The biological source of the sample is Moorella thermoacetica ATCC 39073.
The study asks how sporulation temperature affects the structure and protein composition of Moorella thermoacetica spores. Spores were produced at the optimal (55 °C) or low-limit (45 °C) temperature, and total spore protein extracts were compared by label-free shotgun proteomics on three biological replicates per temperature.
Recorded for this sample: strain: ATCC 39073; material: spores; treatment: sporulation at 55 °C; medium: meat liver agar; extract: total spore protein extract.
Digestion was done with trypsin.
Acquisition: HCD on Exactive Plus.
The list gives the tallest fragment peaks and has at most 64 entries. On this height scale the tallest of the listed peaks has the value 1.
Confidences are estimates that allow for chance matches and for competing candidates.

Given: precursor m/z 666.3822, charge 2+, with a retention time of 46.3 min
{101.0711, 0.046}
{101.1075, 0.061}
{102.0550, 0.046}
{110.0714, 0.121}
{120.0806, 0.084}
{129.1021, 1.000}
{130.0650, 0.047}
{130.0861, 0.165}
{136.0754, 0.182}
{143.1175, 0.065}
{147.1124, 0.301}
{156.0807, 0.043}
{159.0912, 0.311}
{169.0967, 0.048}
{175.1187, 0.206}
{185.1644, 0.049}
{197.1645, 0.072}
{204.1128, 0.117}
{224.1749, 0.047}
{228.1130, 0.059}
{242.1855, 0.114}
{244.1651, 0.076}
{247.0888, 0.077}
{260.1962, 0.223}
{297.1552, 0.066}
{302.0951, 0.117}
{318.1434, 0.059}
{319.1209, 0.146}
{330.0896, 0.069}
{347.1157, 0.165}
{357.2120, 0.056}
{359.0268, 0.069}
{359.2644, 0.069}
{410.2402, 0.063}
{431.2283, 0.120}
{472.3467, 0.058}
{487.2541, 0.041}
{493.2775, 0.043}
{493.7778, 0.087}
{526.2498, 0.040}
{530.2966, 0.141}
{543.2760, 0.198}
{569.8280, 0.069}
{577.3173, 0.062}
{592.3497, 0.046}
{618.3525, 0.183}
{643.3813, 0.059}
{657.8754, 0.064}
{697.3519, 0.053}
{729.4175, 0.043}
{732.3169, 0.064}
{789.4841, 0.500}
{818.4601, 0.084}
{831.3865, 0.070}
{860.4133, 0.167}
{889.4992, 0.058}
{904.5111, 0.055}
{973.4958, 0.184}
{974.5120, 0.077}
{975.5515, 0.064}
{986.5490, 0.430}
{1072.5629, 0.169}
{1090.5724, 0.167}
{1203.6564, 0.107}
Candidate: KLDADPGYLVIK
Match probability: 99%
Molecular formula: C62H102N14O18
Theoretical neutral mass: 1330.7497 Da
Mass error: +0.1 ppm
Bonds covered: 10 of 11
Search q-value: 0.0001
Species: Moorella thermoacetica
Stretches of unproven order: P6-G7
Fragment ions:
{101.0711, 0.046} [unassigned]
{101.1075, 0.061} [a1]
{102.0550, 0.046} [unassigned]
{110.0714, 0.121} [unassigned]
{120.0806, 0.084} [unassigned]
{129.1021, 1.000} [y1-H2O]
{130.0650, 0.047} [unassigned]
{130.0861, 0.165} [y1-NH3]
{136.0754, 0.182} [imm. Y]
{143.1175, 0.065} [unassigned]
{147.1124, 0.301} [y1]
{156.0807, 0.043} [unassigned]
{159.0912, 0.311} [unassigned]
{169.0967, 0.048} [unassigned]
{175.1187, 0.206} [unassigned]
{185.1644, 0.049} [unassigned]
{197.1645, 0.072} [unassigned]
{204.1128, 0.117} [unassigned]
{224.1749, 0.047} [b2-H2O]
{228.1130, 0.059} [unassigned]
{242.1855, 0.114} [b2]
{244.1651, 0.076} [unassigned]
{247.0888, 0.077} [unassigned]
{260.1962, 0.223} [y2]
{297.1552, 0.066} [unassigned]
{302.0951, 0.117} [int. DAD]
{318.1434, 0.059} [int. PGY]
{319.1209, 0.146} [unassigned]
{330.0896, 0.069} [unassigned]
{347.1157, 0.165} [unassigned]
{357.2120, 0.056} [b3]
{359.0268, 0.069} [unassigned]
{359.2644, 0.069} [y3]
{410.2402, 0.063} [b4-H2O]
{431.2283, 0.120} [int. PGYL]
{472.3467, 0.058} [y4]
{487.2541, 0.041} [b9++]
{493.2775, 0.043} [unassigned]
{493.7778, 0.087} [unassigned]
{526.2498, 0.040} [b5-NH3]
{530.2966, 0.141} [int. PGYLV]
{543.2760, 0.198} [b5]
{569.8280, 0.069} [unassigned]
{577.3173, 0.062} [unassigned]
{592.3497, 0.046} [unassigned]
{618.3525, 0.183} [unassigned]
{643.3813, 0.059} [int. PGYLVI]
{657.8754, 0.064} [unassigned]
{697.3519, 0.053} [b7]
{729.4175, 0.043} [unassigned]
{732.3169, 0.064} [unassigned]
{789.4841, 0.500} [y7]
{818.4601, 0.084} [unassigned]
{831.3865, 0.070} [unassigned]
{860.4133, 0.167} [b8]
{889.4992, 0.058} [unassigned]
{904.5111, 0.055} [y8]
{973.4958, 0.184} [b9]
{974.5120, 0.077} [unassigned]
{975.5515, 0.064} [y9]
{986.5490, 0.430} [unassigned]
{1072.5629, 0.169} [b10]
{1090.5724, 0.167} [y10]
{1203.6564, 0.107} [y11]
Looks chimeric with: WC(+57.02)PAGAITVTEK (2+, m/z 666.83): b2 347.12, y5 577.32, y8 818.46, y9 889.50, y10 986.55